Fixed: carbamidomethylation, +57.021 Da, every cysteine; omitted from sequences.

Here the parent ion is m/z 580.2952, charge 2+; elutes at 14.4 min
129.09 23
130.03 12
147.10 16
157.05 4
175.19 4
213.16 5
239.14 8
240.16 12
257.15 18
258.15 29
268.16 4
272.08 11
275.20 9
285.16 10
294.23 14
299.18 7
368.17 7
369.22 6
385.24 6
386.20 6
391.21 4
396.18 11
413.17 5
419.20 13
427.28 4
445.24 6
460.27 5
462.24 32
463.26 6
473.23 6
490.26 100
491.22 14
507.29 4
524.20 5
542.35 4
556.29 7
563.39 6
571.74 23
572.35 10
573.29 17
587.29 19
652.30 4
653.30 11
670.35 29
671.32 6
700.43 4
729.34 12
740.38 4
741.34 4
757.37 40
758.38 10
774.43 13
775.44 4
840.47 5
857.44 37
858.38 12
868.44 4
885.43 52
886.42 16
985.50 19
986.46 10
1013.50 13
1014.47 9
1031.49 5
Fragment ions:
  147.10 y1 +K
  275.20 y2 +Q
  490.26 y4 +SQ
  542.35 b4
  670.35 b5 +Q
  757.37 b6 +S
  885.43 b7 +Q
  1013.50 b8 +Q
  129.09 y1-H2O
  257.15 y2-H2O
  258.15 y2-NH3
  385.24 y3-H2O
  473.23 y4-NH3
  396.18 b3-H2O
  524.20 b4-H2O
  652.30 b5-H2O
  653.30 b5-NH3
  740.38 b6-NH3
  868.44 b7-NH3
  857.44 a7
  985.50 a8
  729.34 y6-NH3 or a6
  491.22 y4 13C
  671.32 b5 13C
  758.38 b6 13C
  886.42 b7 13C
  1014.47 b8 13C
Rank 1: YHIQQSQQK (confidence 95%)
Molecular formula: C50H78N16O16 | Calculated mass: 1158.5782 Da | Mass error: -2.0 ppm | Share of listed intensity explained: 61% | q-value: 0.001 | Protein match: Sorting nexin-31 (SNX31, Q8N9S9) | Position in protein: 403-411 | Taxon: Homo sapiens | Order taken from the database: Y1-Q4

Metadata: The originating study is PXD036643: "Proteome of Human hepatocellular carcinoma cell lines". In terms of species, the sample is from Homo sapiens. Sample conditions: run type: fraction series; strain: HCCLM3; material: cultured cells; health: hepatocellular carcinoma; medium: DMEM with 10% fetal bovine serum; extract: whole-cell lysate tryptic peptides, high-pH reversed-phase fractionated; fraction: 2. Digest: trypsin. Tandem mass spectra were obtained on Q Exactive HF by means of HCD fragmentation. Fragment m/z values are accurate only to about 0.5.